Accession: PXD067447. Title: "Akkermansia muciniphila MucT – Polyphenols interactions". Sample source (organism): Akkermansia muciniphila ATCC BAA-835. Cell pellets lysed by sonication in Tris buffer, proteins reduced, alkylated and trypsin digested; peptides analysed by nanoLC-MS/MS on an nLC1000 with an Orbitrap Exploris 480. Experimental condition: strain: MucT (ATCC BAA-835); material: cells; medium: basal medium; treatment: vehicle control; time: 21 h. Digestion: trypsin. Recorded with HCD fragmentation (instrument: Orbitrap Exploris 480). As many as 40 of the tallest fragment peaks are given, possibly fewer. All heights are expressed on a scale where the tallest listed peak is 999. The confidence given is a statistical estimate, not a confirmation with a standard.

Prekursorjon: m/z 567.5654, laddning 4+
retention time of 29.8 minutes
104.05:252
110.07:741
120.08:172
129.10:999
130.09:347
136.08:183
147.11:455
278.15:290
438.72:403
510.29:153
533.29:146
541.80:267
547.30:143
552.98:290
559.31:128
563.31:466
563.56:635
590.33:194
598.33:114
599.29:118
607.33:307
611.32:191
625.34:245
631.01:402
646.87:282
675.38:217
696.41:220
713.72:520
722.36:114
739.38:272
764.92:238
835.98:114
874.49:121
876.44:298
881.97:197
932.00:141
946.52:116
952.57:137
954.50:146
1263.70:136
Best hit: KDAANALRELPLVHQYAVMK
Estimated confidence: high, 99%
PTMs: none | Formula: C101H167N29O28S | Calculated mass: 2266.2256 Da | Precursor mass error: +3.0 ppm | Bond coverage: 12 of 19 | Protein: Redoxin domain protein (Amuc_0260, B2UMF4) | Location: 703-722 | Species: Akkermansia muciniphila | Residues the ladder does not order: A3-L10
Explained peaks:
104.05:252 = Imm-M
110.07:741 = Imm-H
120.08:172 = unassigned
129.10:999 = y(1)-H2O
130.09:347 = y(1)-NH3
136.08:183 = Imm-Y
147.11:455 = y(1)
278.15:290 = y(2)
438.72:403 = y(7)^2
510.29:153 = b(14)^3
533.29:146 = b(10)-NH3^2
541.80:267 = b(10)^2
547.30:143 = unassigned
552.98:290 = b(15)^3
559.31:128 = unassigned
563.31:466 = precursor-NH3^4
563.56:635 = precursor-NH3^4 isotope
590.33:194 = b(11)^2
598.33:114 = unassigned
599.29:118 = unassigned
607.33:307 = b(16)^3
611.32:191 = y(5)
625.34:245 = unassigned
631.01:402 = b(17)^3
646.87:282 = b(12)^2
675.38:217 = y(18)^3
696.41:220 = b(13)^2
713.72:520 = y(19)^3
722.36:114 = y(6)-NH3
739.38:272 = y(6)
764.92:238 = unassigned
835.98:114 = unassigned
874.49:121 = unassigned
876.44:298 = y(7)
881.97:197 = unassigned
932.00:141 = unassigned
946.52:116 = unassigned
952.57:137 = unassigned
954.50:146 = unassigned
1263.70:136 = unassigned